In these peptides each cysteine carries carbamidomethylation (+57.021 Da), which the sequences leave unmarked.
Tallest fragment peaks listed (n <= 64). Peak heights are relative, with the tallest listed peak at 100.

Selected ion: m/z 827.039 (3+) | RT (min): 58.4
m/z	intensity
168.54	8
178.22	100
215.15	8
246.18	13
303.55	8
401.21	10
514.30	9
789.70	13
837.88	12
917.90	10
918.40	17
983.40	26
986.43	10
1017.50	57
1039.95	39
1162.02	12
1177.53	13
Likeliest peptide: GTK(gg)LMCSLCHCPGATIGCDVK (0.90)
Modified residues: a diglycine remnant of ubiquitin on K3; Chemical formula: C99H167N31O33S5; Share of listed intensity explained: 56%; Order taken from the database: G1-K3, S7-H10, P12-D19, V20-K21
Peak annotations: y2 at 246.18; b3 at 401.21; b4 at 514.30; y15^2+ at 837.88; y16^2+ at 917.90; y16^2+ isotope at 918.40; y17^2+ at 983.40; y10 at 1017.50; y18^2+ at 1039.95; y11 at 1177.53

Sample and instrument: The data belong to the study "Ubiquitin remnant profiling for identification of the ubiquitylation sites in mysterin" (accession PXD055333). The sample comes from Homo sapiens. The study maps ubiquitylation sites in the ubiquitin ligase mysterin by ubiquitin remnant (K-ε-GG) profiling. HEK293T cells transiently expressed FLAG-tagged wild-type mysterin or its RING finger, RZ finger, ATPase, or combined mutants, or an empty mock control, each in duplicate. Experimental condition: strain: HEK293T; material: cells; genotype: mysterin RING finger mutant (H4014N) overexpression; extract: K-ε-GG ubiquitin remnant peptide enrichment. The digest was prepared with trypsin. Mass spectrometer: Orbitrap Fusion Lumos. Fragmentation method: HCD.